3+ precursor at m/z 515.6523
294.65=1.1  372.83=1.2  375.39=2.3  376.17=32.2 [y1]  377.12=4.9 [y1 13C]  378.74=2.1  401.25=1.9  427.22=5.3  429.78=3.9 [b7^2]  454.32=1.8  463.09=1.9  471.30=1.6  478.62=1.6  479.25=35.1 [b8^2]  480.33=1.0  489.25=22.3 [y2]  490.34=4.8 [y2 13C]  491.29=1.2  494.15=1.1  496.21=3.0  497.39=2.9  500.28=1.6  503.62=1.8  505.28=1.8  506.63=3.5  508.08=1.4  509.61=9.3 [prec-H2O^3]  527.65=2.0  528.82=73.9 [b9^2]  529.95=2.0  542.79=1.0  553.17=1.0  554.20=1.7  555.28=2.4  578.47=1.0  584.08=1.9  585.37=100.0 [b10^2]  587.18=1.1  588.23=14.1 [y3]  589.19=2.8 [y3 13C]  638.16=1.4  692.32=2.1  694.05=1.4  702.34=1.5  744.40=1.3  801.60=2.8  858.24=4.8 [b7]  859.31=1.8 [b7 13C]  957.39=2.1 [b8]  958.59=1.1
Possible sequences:
#1 [+229.1629]-NATDAVGVVLK[+229.1629] (prob. 98%)
Mods: a TMT 6/10/11-plex tag on the N-terminus and a TMT 6/10/11-plex tag on K11
Formula: C63[13C]8H123N15[15N]2O20
Calculated mass: 1543.9339 Da
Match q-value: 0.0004
Taxon: Mus musculus
Observed mass: 1543.935 Da

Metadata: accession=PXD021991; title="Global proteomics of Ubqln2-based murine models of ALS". Species in the dataset: Homo sapiens and Mus musculus. Conditions of this sample: material: hippocampus; tmt channels: Ubqln2 knockout and wild type littermates mixed; method: TMT10-plex SPS-MS3, Orbitrap Fusion; fraction: 9. Enzymatic digestion was performed using trypsin. The method of fragmentation was CID. Fragment tolerance: 0.5 m/z.